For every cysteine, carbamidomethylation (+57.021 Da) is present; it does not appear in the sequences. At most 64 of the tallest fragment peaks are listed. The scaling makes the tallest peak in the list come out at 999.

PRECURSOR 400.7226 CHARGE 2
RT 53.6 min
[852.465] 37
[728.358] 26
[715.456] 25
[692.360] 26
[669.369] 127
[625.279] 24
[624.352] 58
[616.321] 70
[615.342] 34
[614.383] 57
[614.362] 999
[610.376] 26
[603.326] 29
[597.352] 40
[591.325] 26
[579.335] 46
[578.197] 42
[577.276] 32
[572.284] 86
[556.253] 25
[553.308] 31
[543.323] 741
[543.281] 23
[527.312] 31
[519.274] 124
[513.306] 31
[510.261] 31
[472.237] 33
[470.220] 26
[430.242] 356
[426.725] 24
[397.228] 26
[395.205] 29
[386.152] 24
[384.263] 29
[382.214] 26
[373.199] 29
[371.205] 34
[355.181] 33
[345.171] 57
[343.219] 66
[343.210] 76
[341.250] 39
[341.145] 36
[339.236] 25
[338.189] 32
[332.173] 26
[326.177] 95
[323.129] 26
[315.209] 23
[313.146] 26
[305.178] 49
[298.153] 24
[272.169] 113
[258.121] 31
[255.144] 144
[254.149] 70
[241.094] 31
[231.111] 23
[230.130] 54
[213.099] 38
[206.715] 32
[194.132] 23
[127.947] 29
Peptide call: WALSAPR (confidence 99%)
Share of listed intensity explained: 56%; Bonds covered: 5 of 6; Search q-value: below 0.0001; Source protein: GPI-anchored wall transfer protein 1 (gwt1, Q9UTL4); Protein positions: 273-279; Residues the ladder does not order: P6-R7
Fragment annotation:
[852.465] 37 ?
[728.358] 26 ?
[715.456] 25 ?
[692.360] 26 ?
[669.369] 127 ?
[625.279] 24 ?
[624.352] 58 ?
[616.321] 70 ?
[615.342] 34 ?
[614.383] 57 ?
[614.362] 999 y6+
[610.376] 26 ?
[603.326] 29 ?
[597.352] 40 ?
[591.325] 26 ?
[579.335] 46 ?
[578.197] 42 ?
[577.276] 32 ?
[572.284] 86 ?
[556.253] 25 ?
[553.308] 31 ?
[543.323] 741 y5+
[543.281] 23 ?
[527.312] 31 ?
[519.274] 124 ?
[513.306] 31 ?
[510.261] 31 ?
[472.237] 33 ?
[470.220] 26 ?
[430.242] 356 y4+
[426.725] 24 ?
[397.228] 26 ?
[395.205] 29 ?
[386.152] 24 ?
[384.263] 29 ?
[382.214] 26 ?
[373.199] 29 ?
[371.205] 34 b3+
[355.181] 33 ?
[345.171] 57 ?
[343.219] 66 ?
[343.210] 76 y3+
[341.250] 39 ?
[341.145] 36 ?
[339.236] 25 ?
[338.189] 32 ?
[332.173] 26 ?
[326.177] 95 y3-NH3+
[323.129] 26 ?
[315.209] 23 ?
[313.146] 26 ?
[305.178] 49 ?
[298.153] 24 ?
[272.169] 113 y2+
[258.121] 31 b2+
[255.144] 144 y2-NH3+
[254.149] 70 ?
[241.094] 31 ?
[231.111] 23 ?
[230.130] 54 a2+
[213.099] 38 ?
[206.715] 32 ?
[194.132] 23 ?
[127.947] 29 ?

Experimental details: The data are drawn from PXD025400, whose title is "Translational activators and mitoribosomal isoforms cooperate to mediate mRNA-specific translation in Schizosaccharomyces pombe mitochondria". Sample source (organism): Schizosaccharomyces pombe 927. Sample details: material: mitochondria; extract: anti-cMyc immunoprecipitate. Enzyme: trypsin. The experiment used timsTOF Pro as its mass spectrometer.